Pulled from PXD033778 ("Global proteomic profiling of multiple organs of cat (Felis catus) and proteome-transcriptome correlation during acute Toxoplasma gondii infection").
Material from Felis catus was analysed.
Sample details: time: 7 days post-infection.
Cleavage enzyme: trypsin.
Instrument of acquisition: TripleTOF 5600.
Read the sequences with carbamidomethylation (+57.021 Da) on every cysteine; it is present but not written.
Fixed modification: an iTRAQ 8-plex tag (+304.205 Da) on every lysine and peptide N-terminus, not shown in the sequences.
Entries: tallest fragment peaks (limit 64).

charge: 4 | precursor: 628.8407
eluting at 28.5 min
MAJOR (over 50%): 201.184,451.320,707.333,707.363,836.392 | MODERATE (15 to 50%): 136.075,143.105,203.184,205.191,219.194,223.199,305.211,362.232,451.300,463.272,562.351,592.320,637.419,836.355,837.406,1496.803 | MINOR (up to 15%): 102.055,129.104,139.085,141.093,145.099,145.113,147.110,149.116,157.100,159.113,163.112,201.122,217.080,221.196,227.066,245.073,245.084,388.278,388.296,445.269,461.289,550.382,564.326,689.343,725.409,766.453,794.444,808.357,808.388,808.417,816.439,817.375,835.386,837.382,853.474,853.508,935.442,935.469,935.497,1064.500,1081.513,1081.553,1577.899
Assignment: GTEDEVEKYSESVK 99%
Mods: only the fixed ones | Molecular formula: C88[13C]21H178N25[15N]3O38 | Theoretical neutral mass: 2511.3472 Da | Backbone bonds with an ion: 12 of 13 | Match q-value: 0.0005 | From protein: Tropomyosin 2 (TPM2, A0ABI7X2U1) | Location: 52-65 | Order not fixed by the main ion series: T2-E3
Marked peaks: immonium E 102.055 | immonium Y 136.075 | whole tag 305.211 | b1 362.232 | b2-H2O 445.269 | y1 451.320 | y2 550.382 | a3 564.326 | b3 592.320 | y3 637.419 | b4-H2O 689.343 | b4 707.363 | internal-EKY 725.409 | y4 766.453 | b5 836.392 | y5 853.508 | b6 935.469 | b7 1064.500 | b8 1496.803 | y8 1577.899